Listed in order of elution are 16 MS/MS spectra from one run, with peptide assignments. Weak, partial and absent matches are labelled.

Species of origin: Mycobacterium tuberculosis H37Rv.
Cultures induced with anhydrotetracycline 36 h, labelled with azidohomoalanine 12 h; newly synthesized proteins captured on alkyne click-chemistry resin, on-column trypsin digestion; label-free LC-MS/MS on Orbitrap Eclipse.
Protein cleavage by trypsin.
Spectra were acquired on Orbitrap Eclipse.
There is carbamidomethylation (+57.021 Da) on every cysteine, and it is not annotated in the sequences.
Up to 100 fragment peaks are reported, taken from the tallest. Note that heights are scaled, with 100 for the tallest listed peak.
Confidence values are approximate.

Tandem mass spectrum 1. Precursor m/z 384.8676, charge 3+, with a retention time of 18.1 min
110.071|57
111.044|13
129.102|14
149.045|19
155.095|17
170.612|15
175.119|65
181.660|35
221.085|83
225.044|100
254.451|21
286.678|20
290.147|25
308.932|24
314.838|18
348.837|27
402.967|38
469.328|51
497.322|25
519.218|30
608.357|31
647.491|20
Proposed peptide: RVQLHNDDR
Posterior probability: 85%
Also possible: none of these, probability 15%
Theoretical neutral mass: 1151.5796 Da; Bonds covered: 4 of 8; Taxon: Mycobacterium tuberculosis; Stretches of unproven order: R1-L4, N6-D7
Explained peaks:
  175.119 y1 +R
  290.147 y2 +D
  519.218 y4 +ND
  497.322 b4
  469.328 a4
  110.071 imm. H

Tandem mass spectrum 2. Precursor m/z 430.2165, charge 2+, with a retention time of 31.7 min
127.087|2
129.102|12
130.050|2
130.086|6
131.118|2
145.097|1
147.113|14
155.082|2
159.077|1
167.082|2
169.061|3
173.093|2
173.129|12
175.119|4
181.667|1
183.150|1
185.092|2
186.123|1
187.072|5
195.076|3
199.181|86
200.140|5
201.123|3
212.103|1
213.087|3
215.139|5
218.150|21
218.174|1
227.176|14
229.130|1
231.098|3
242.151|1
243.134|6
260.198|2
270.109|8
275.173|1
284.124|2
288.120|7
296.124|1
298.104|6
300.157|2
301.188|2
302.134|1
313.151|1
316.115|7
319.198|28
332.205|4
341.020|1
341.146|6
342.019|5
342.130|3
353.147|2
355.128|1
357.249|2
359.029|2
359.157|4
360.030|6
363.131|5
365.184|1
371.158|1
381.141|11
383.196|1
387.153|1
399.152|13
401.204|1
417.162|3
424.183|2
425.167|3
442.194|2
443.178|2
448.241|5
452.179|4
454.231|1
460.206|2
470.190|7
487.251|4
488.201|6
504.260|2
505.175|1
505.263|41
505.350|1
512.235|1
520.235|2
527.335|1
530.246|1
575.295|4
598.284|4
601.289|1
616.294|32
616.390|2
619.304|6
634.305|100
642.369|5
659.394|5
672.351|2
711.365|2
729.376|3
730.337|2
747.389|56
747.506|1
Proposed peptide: none found
Seems to contain ions of: LLEGETAK (2+), giving y1 147.113, y2 218.150, b2 227.176, y3 319.198, y4 448.241, y5 505.263, y6 634.305, y7 747.389

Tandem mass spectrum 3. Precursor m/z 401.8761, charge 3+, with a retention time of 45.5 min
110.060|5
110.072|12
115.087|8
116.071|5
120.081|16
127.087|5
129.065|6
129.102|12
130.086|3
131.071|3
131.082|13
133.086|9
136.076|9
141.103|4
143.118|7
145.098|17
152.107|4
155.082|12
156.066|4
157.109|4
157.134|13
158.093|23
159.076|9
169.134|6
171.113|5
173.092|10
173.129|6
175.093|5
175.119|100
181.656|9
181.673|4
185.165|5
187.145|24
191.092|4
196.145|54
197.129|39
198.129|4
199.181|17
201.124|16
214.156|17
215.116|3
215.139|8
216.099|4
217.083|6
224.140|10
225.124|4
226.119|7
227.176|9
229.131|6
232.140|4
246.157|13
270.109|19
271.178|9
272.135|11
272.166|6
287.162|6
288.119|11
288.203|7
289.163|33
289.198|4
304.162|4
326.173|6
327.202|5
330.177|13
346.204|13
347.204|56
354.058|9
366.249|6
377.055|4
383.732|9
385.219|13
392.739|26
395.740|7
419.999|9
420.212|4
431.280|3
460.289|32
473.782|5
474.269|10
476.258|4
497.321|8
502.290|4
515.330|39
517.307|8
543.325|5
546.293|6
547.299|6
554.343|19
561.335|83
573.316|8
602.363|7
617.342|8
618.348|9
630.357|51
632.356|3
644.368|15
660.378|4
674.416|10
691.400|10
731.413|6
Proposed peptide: no peptide assigned

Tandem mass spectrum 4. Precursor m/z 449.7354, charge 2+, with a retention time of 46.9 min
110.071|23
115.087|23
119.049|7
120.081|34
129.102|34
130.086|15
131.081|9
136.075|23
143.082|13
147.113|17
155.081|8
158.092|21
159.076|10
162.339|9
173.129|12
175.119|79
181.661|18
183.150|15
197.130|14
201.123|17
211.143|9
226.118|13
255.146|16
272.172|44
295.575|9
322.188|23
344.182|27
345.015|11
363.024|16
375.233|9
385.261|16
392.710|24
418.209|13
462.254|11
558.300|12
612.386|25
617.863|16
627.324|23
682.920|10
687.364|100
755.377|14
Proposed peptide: no confident match

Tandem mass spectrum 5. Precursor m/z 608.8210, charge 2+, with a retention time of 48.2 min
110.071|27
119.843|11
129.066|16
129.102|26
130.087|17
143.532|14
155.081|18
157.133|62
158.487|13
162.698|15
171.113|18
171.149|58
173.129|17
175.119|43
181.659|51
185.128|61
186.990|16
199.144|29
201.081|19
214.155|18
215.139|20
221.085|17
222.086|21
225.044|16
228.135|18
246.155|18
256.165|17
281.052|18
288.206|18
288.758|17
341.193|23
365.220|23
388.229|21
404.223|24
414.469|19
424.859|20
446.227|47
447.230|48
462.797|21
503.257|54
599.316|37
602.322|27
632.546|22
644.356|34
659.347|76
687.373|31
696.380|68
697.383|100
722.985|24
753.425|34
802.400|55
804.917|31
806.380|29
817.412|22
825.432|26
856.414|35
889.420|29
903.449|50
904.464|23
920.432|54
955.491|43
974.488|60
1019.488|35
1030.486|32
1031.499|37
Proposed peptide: unidentified
Seems to contain ions of: VVVNM[Oxidation]GVGEAAR (2+), giving y1 175.119, b2 199.144, y2 246.155, y5 503.257, y6 602.322, y7 659.347, y8 806.380, y9 920.432, y10 1019.488

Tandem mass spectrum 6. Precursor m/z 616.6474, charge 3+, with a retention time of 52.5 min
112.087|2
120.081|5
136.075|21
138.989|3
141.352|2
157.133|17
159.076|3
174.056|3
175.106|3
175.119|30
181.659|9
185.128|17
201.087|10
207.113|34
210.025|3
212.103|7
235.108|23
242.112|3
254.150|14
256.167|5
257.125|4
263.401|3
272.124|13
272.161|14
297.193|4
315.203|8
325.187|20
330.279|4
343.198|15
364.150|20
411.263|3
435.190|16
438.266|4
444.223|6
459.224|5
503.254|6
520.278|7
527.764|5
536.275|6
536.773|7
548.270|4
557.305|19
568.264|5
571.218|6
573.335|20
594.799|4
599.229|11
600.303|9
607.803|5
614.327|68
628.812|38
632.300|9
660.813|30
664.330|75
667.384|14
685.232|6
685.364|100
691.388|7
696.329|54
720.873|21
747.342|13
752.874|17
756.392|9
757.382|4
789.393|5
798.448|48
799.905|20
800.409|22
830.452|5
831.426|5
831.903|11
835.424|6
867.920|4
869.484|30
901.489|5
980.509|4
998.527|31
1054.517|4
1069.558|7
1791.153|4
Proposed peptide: not identified
Seems to contain ions of: YAEALAGPGVER (2+), giving y1 175.119, b2 235.108, b3 364.150, b4 435.190, b5 548.270, y5 557.305, y6 614.327, y7 685.364, y8 798.448, y9 869.484, y10 998.527, y11 1069.558

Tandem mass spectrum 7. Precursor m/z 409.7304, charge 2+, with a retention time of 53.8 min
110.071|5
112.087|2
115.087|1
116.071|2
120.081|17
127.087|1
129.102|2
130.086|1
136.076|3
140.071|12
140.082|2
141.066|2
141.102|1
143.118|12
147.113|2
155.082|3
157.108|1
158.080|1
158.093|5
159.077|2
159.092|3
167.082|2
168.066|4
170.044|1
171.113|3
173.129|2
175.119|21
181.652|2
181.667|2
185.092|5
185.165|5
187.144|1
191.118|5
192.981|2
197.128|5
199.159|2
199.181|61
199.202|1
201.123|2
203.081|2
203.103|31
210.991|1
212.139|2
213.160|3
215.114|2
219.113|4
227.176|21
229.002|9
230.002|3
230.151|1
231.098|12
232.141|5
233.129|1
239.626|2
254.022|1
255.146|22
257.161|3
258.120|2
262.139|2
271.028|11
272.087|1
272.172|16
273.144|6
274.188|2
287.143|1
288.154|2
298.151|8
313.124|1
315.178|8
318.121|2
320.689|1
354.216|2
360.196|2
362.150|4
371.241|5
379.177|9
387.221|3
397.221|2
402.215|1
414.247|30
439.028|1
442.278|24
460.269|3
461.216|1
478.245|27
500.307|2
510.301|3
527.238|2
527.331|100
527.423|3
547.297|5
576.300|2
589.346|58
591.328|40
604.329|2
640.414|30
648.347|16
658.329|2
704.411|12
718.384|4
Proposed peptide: AVTSWVR
Posterior probability: 80%
Also possible: none of these, probability 20%
Explained peaks:
  175.119 y1 +R
  274.188 y2 +V
  460.269 y3 +W
  547.297 y4 +S
  648.347 y5 +T
  171.113 b2 +AV
  157.108 y1-H2O
  158.093 y1-NH3
  257.161 y2-NH3
  143.118 a2
  112.087 imm. R-NH3
  159.092 imm. W
Likely also present: ILIVM[Oxidation]GR (2+), giving b2 227.176, y2 232.141, y3 379.177, y4 478.245, y5 591.328, y6 704.411

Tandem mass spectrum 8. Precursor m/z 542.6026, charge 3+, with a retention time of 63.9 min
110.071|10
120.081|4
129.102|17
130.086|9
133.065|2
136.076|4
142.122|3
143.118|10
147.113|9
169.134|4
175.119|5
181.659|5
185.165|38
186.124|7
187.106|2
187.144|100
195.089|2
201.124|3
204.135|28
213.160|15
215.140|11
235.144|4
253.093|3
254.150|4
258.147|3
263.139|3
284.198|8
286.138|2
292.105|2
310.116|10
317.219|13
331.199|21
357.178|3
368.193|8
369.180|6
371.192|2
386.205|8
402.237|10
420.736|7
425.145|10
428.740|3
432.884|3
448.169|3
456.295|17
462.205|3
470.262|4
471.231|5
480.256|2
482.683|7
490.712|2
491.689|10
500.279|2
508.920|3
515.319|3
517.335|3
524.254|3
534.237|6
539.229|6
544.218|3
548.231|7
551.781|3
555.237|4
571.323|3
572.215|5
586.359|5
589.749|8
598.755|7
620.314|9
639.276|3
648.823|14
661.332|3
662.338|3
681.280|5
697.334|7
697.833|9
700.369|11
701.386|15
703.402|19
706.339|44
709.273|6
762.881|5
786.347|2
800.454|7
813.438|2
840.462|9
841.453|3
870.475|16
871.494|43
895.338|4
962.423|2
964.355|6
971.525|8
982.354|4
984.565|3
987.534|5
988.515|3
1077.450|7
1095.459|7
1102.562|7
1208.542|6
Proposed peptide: unidentified
Seems to contain ions of: VIAVDAIAPSK (2+), giving y1 147.113, b2 213.160, b3 284.198, y3 331.199, y4 402.237, y5 515.319, y6 586.359, y7 701.386, y8 800.454, y9 871.494

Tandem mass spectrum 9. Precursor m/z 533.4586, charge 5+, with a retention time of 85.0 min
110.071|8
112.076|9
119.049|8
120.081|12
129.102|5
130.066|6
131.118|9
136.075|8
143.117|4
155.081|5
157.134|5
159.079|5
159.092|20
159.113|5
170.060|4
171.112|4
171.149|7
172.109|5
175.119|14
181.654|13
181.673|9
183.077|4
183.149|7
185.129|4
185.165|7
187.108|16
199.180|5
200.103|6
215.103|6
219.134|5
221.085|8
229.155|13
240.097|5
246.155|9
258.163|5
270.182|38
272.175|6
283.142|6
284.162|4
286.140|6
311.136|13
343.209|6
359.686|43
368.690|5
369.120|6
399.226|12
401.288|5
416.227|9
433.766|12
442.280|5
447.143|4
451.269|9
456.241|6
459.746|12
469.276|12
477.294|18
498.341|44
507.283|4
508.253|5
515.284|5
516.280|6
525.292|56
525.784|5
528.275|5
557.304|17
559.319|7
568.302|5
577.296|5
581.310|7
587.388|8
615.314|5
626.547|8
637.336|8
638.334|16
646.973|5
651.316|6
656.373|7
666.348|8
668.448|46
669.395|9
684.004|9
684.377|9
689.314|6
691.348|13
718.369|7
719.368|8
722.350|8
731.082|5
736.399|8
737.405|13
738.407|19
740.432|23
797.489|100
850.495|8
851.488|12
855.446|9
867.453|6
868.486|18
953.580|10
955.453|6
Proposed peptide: not identified

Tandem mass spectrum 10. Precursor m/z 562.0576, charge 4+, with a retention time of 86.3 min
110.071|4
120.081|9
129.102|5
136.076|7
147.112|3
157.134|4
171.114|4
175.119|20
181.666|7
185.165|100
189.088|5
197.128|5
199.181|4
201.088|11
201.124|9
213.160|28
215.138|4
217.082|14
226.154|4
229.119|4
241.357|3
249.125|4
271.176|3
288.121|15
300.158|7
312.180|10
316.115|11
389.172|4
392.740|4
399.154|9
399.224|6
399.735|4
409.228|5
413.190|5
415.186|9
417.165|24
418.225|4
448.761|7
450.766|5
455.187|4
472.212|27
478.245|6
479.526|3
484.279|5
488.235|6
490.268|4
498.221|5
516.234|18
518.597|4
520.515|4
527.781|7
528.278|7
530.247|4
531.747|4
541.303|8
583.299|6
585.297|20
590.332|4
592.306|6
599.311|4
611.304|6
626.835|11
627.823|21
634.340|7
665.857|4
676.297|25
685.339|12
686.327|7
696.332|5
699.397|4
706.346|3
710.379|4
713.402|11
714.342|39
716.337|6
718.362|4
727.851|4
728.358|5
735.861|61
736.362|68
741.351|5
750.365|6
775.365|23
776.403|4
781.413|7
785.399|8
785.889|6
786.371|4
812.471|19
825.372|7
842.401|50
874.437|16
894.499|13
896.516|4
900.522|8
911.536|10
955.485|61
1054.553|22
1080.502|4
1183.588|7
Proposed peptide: VHGHPVGIVANNGVLFSESALK
Posterior probability: 90%
Theoretical neutral mass: 2244.2015 Da; Bonds covered: 9 of 21; Taxon: Mycobacterium tuberculosis; Stretches of unproven order: V1-I8, N12-G13, S17-L21
Explained peaks:
  147.112 y1 +K
  634.340 y6
  781.413 y7 +F
  894.499 y8 +L
  399.224 b8^2
  896.516 b9 +V
  448.761 b9^2
  484.279 b10^2 +A
  541.303 b11^2 +N
  626.835 b13^2 +NG
  418.225 b13^3
  129.102 y1-H2O
  201.124 y4-NH3^2
  110.071 imm. H
  120.081 imm. F
Likely also present: LVTDAEVLQEICHR (3+), giving y1 175.119, b2 213.160, y2 312.180, y3 472.212, y4 585.297, y5 714.342, y6 842.401, y7 955.485, y8 1054.553, y9 1183.588

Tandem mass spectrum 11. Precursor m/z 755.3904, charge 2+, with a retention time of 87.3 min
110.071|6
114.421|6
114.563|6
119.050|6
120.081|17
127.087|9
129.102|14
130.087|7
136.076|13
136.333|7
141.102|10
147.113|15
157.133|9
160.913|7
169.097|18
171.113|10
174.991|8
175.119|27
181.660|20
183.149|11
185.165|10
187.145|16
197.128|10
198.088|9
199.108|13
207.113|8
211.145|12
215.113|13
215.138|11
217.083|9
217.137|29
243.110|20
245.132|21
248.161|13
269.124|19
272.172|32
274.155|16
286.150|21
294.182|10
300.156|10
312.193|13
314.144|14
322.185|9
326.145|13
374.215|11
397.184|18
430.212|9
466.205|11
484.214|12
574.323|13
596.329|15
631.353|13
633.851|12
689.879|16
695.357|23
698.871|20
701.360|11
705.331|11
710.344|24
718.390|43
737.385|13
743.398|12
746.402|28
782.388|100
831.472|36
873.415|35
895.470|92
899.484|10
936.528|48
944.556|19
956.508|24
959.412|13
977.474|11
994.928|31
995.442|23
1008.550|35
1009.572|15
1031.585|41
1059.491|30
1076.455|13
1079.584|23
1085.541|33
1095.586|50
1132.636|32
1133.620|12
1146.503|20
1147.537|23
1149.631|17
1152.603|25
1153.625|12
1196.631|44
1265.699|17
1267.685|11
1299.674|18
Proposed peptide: no reliable match

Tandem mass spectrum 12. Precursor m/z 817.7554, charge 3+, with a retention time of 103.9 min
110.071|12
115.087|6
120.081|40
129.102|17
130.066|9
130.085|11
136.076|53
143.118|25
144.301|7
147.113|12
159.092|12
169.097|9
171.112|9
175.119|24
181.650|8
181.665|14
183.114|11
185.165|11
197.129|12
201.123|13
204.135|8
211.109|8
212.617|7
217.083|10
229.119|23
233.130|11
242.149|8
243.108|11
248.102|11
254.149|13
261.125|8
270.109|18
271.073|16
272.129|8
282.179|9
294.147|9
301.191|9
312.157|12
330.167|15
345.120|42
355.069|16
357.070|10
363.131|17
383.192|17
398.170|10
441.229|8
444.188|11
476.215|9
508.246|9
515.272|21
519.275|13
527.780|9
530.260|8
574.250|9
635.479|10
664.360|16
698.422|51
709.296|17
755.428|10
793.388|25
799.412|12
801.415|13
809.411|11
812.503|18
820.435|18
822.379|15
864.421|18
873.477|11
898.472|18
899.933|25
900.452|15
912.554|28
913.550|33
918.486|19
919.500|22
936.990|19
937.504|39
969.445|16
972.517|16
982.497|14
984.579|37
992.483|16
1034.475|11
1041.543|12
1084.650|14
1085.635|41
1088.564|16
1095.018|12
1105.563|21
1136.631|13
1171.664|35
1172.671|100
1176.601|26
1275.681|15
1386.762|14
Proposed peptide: unknown

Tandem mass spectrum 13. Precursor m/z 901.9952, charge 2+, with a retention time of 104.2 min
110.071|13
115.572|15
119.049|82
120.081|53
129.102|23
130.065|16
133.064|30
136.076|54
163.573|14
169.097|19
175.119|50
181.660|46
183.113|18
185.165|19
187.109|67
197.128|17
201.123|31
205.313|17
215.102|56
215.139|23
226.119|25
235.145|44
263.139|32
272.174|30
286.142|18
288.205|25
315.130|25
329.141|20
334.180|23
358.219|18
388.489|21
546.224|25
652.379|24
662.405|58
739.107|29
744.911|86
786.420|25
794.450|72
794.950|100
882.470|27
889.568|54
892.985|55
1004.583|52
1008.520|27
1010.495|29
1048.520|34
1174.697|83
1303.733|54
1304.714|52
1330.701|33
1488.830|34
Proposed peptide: none found

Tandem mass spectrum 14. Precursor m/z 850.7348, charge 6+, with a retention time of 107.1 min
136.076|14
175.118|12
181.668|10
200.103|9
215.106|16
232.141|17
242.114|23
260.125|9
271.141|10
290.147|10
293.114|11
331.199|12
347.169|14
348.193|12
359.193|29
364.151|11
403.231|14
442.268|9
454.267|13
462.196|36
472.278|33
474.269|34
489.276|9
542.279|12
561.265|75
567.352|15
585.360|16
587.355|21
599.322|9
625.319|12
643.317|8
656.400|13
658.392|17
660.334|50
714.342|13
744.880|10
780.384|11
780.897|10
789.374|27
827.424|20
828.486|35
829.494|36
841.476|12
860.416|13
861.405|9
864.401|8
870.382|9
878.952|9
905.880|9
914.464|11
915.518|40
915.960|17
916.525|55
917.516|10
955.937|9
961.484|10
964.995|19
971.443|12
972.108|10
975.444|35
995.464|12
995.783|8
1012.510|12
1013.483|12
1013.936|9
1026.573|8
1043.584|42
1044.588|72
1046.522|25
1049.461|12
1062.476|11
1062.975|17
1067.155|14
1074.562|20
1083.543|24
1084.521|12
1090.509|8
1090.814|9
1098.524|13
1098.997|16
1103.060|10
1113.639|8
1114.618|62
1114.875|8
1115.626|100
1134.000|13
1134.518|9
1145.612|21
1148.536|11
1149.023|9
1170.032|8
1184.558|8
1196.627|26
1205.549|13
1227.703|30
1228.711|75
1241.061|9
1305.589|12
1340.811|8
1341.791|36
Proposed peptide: no confident match
Seems to contain ions of: STAVLLAQSGLALALDR (2+), giving y1 175.118, b3 260.125, y2 290.147, b4 359.193, y3 403.231, b5 472.278, y4 474.269, b6 585.360, y5 587.355, b7 656.400, y6 658.392, y10 1043.584, y11 1114.618, y12 1227.703

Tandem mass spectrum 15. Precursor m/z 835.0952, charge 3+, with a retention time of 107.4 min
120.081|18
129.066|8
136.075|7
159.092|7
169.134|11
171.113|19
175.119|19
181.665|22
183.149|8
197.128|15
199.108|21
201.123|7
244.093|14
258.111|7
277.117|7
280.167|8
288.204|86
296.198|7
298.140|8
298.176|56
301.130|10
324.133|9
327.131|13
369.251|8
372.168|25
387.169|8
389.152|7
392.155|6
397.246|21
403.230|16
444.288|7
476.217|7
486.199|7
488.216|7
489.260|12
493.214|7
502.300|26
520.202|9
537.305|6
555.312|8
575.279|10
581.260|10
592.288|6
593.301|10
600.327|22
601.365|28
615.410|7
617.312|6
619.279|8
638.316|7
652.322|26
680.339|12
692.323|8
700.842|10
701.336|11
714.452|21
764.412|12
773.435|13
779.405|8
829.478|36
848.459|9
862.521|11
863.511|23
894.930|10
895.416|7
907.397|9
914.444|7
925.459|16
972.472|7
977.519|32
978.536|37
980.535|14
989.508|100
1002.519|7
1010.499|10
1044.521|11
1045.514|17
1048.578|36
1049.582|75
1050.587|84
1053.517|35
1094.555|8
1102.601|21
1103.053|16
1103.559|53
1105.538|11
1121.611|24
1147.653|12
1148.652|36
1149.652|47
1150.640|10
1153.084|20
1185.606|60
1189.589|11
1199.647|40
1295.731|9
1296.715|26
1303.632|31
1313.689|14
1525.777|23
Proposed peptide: none found

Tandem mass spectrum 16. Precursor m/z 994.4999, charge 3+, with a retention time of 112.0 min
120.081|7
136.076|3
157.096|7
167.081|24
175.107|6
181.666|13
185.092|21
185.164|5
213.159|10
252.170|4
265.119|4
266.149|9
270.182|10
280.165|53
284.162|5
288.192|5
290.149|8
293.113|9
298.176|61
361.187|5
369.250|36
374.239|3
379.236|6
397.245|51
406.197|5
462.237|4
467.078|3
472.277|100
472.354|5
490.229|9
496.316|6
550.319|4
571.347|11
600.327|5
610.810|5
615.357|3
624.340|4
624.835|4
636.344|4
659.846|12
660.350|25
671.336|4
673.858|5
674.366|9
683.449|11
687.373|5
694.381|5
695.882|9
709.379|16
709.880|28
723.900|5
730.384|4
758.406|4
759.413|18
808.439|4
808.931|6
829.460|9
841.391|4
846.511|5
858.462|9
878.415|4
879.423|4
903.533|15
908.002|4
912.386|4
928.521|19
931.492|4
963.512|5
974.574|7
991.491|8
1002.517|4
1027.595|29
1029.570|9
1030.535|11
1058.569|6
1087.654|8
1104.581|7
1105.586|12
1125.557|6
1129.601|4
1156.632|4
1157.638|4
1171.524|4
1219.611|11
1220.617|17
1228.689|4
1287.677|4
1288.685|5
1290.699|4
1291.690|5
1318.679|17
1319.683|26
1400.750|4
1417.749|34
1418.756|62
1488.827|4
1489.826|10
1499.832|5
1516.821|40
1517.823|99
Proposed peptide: unidentified
Seems to contain ions of: AAFAEPGPHLIDVVVPSLVG (2+), giving y2 175.107, y3 288.192, b3 290.149, b4 361.187, y5 472.277, b5 490.229, y6 571.347, b9 878.415, b11 1104.581, b12 1219.611, b13 1318.679, b14 1417.749, b15 1516.821